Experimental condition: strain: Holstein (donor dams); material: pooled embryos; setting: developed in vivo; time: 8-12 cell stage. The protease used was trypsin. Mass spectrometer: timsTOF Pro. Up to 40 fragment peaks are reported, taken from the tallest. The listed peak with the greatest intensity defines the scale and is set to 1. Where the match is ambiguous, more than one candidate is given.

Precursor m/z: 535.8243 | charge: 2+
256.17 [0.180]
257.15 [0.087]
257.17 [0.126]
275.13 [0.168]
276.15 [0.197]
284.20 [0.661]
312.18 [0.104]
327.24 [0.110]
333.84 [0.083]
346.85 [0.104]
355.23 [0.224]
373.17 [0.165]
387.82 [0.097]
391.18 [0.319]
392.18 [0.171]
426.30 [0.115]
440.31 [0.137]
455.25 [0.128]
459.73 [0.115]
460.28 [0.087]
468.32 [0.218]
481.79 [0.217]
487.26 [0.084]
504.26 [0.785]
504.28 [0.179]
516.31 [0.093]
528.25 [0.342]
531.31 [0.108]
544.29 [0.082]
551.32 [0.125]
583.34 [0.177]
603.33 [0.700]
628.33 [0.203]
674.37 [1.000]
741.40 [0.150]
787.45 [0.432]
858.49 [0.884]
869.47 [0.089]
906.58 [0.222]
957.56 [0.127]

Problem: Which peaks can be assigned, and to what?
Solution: 276.15 (y_2); 284.20 (b_3); 355.23 (internal VAIA); 373.17 (y_3-H2O); 391.18 (y_3); 468.32 (b_5); 504.26 (y_4); 603.33 (y_5); 674.37 (y_6); 787.45 (y_7); 858.49 (y_8); 957.56 (y_9)

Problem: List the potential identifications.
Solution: LVAIAVIDEK (0.99)

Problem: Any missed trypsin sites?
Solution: None.

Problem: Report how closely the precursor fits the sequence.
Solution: theoretical_mz=535.8264; error=-4.0 ppm.

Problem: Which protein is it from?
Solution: Protein disulfide-isomerase TMX3 (TMX3, A0AAF6DLF6), residues 255 to 264.

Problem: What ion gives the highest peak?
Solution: The peak at m/z 674.37 comes from y_6, that is, the last 6 residues (AVIDEK), charge 1+.